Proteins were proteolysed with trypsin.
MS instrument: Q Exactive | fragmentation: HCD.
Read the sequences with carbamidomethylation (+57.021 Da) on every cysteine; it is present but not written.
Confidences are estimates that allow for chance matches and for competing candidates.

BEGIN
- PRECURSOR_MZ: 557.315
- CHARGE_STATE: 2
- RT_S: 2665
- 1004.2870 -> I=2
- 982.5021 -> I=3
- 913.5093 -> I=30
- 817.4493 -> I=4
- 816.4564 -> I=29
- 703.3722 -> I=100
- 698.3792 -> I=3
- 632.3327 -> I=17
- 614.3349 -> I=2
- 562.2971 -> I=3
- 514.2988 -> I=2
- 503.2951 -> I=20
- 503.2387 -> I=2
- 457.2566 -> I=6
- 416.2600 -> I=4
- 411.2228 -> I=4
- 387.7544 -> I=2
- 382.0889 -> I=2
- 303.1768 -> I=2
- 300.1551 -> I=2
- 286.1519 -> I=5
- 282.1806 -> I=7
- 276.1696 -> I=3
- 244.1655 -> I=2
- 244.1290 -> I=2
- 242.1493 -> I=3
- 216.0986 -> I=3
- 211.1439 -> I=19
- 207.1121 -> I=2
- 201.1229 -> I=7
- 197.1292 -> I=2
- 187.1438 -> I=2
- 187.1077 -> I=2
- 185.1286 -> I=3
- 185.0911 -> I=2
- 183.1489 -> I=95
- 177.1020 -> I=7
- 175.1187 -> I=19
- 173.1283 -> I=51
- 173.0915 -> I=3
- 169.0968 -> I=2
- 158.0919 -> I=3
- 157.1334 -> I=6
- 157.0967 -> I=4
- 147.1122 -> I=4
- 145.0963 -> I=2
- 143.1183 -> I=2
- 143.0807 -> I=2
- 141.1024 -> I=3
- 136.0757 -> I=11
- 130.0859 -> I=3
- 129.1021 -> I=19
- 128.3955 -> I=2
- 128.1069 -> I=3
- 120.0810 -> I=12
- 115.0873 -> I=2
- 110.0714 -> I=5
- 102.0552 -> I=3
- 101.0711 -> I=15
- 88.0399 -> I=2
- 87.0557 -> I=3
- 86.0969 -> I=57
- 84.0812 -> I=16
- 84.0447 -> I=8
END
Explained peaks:
175.1187: y1
303.1768: y2
416.2600: y3
503.2951: y4
632.3327: y5
703.3722: y6
816.4564: y7
913.5093: y8
457.2566: y8++
201.1229: b2
158.0919: y1-NH3
286.1519: y2-NH3
173.1283: a2
157.1334: internal-IA-CO
183.1489: internal-IP-CO
185.1286: internal-IA
211.1439: internal-IP
242.1493: internal-IQ
282.1806: internal-PIA
411.2228: internal-PIAE
84.0447: immonium E-H2O
86.0969: immonium L/I
101.0711: immonium Q
102.0552: immonium E
Potential peptides: {"SIPIAESIQR": "99%"}
PTMs: none
Molecular formula: C48H84N14O16
Calculated monoisotopic mass: 1112.6190 Da
Matched intensity: 77%
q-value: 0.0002